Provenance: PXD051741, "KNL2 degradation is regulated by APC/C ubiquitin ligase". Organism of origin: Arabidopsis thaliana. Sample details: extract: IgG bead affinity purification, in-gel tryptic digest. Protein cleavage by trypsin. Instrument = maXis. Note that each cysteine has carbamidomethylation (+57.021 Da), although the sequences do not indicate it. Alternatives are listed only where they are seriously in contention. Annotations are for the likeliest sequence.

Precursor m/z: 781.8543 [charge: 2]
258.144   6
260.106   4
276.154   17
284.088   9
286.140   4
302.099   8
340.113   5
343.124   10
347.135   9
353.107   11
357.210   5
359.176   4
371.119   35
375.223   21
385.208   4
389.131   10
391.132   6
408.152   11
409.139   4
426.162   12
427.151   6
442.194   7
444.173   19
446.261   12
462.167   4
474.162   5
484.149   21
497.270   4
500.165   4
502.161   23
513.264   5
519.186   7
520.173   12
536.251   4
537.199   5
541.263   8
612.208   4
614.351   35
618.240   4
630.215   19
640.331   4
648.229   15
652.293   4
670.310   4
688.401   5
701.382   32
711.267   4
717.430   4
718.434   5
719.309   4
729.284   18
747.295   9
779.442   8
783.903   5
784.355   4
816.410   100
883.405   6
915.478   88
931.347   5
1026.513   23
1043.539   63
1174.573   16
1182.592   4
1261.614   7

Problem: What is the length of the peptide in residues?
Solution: The peptide is 15 residues long.

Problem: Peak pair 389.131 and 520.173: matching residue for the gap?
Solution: Measured gap 131.042 versus residue mass 131.040: a match to methionine (M).

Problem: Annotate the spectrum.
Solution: y2-H2O (258.144); internal MQ (260.106); y2 (276.154); b3-H2O (284.088); b3 (302.099); y3-H2O (357.210); internal MQV (359.176); b4-H2O (371.119); y3 (375.223); b4 (389.131); y4 (446.261); internal DSMQ (462.167); b5-H2O (502.161); y10-H2O^2 (513.264); b5 (520.173); y6 (614.351); b6-H2O (630.215); b6 (648.229); y7 (701.382); b7-H2O (729.284); b7 (747.295); y8 (816.410); y9 (915.478); b9-H2O (931.347); y10-NH3 (1026.513); y10 (1043.539); y11 (1174.573); y12 (1261.614)

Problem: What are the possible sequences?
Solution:
* EGDSMQVDSPAAVEK (confidence 99%)

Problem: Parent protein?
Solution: 26S proteasome non-ATPase regulatory subunit 1 homolog A (RPN2A, O48844), residues 888 to 902 (not unique: other genes encoding it, 1).